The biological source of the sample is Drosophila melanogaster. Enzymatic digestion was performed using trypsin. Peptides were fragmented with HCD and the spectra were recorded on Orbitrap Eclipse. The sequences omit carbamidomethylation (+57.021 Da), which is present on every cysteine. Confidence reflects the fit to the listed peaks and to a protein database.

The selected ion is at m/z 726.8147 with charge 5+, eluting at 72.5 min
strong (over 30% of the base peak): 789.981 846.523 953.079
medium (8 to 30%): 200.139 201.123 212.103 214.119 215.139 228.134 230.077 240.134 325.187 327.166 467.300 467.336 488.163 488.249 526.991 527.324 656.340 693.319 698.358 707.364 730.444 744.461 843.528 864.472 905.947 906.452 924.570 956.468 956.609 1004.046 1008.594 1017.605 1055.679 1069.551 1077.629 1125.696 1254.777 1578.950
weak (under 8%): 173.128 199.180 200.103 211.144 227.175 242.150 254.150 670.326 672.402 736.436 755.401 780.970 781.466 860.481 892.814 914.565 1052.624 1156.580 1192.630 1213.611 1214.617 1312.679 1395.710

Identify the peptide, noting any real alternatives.
NDEELNKLLSGVTIAQGGVLPNIQAVLLPKKTEK
Confidence: 99%
Other contenders: none close

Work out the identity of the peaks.
730.444 -> y6, 843.528 -> y7, 956.609 -> y8, 1055.679 -> y9, 1254.777 -> y11, 1578.950 -> y14, 789.981 -> y14²⁺, 526.991 -> y14³⁺, 846.523 -> y15²⁺, 924.570 -> y17²⁺, 953.079 -> y18²⁺, 1052.624 -> y20²⁺, 230.077 -> b2, 488.163 -> b4, 956.468 -> b8, 1069.551 -> b9, 1156.580 -> b10, 1213.611 -> b11, 1312.679 -> b12, 707.364 -> b13²⁺, 780.970 -> y14-H2O²⁺, 781.466 -> y14-NH3²⁺, 1008.594 -> y19-NH3²⁺, 1395.710 -> b13-H2O, 698.358 -> b13-H2O²⁺, 173.128 -> internal-LS-CO, 199.180 -> internal-LL-CO, 200.103 -> internal-AQ, 200.139 -> internal-LN-CO, 201.123 -> internal-LS, 211.144 -> internal-LP, 212.103 -> internal-PN, 214.119 -> internal-GGV, 215.139 -> internal-TI, 227.175 -> internal-LL, 228.134 -> internal-LN, 242.150 -> internal-IQ, 325.187 -> internal-LPN, 467.336 -> internal-LPKK, 527.324 -> y14³⁺ M+1, 1214.617 -> b11 M+1

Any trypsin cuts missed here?
3 left uncut: after K7, K30 and K31.

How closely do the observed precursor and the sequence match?
Error in ppm: -0.9 (calculated m/z 726.8153).

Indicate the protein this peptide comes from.
Histone H2A (His2A, P84051), residues 89 to 122 (not unique: other genes encoding it, 1).

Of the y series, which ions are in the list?
y6, y7, y8, y9, y11, y14, y15, y17, y18 and y20.